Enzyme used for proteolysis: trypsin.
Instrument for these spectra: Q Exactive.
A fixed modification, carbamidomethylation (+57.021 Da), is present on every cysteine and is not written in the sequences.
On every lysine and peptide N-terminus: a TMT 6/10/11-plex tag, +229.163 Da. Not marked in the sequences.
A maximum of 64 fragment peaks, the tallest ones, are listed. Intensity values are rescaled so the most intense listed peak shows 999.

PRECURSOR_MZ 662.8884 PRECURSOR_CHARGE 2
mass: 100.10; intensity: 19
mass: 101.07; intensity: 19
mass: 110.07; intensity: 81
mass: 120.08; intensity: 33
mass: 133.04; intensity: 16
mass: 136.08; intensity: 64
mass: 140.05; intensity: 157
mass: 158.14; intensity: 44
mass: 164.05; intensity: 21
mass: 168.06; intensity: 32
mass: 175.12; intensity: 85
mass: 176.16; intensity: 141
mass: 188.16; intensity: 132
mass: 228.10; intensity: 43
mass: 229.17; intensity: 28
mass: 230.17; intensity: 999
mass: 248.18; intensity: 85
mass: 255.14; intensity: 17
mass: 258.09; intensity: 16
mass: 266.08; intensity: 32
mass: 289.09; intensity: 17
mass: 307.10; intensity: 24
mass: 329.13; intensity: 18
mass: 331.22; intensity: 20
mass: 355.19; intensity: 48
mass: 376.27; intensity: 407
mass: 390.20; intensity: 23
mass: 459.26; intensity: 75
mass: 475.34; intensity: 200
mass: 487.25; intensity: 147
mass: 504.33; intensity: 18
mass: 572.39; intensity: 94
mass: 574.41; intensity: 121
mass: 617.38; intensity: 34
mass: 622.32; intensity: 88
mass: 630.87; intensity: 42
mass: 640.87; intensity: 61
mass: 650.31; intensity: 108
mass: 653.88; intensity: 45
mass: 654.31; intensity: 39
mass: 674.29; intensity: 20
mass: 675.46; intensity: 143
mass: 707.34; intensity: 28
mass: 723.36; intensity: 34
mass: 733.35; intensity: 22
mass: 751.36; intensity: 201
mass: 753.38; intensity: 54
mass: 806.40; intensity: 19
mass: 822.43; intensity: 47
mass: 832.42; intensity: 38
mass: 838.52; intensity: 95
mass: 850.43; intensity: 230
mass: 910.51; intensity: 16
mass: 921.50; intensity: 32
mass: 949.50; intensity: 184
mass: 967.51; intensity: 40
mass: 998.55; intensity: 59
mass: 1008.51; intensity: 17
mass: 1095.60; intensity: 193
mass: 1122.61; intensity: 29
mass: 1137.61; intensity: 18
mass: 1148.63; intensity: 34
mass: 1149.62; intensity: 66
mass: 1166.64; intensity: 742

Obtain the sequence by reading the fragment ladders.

The 2+ precursor ion, m/z 662.8884, has neutral mass 1323.762 Da.

Beginning at water plus a proton (19.018), read the y ions from the C-terminus:
y1 376.27: +357.25 = K(+229.16)
y2 475.34: +99.07 = V
y3 572.39: +97.05 = P
From the last y ion to the whole peptide (MH+): 752.38 = a gap that this step does not resolve

Beginning at a proton (1.007), read the b ions from the N-terminus:
b1 390.20: +389.19 = C(+57.02) with the terminal +229.16
b3 654.31: +264.11 = a gap that fits T + Y (order open)
b4 753.38: +99.07 = V
b5 850.43: +97.05 = P
b6 949.50: +99.07 = V
Remaining mass between the last b ion and MH+ - H2O: 357.26 = K(+229.16)

These singly charged ions give only part of the sequence: C<264.11>VPVK.

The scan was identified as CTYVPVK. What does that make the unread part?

TY accounts for the 264.11 gap (calc. 264.111).
Whole peptide: calculated 1323.763 Da, measured 1323.762.

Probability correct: 0.95
Explained peaks: y1 376.27, y2 475.34, y3 572.39, b1 390.20, b3 654.31, b4 753.38, b5 850.43, b6 949.50, b5-H2O 832.42, a5 822.43, a6 921.50, precursor-H2O++ 653.88, internal YVPV 459.26, immonium C(cam) 133.04, immonium Y 136.08, whole tag 230.17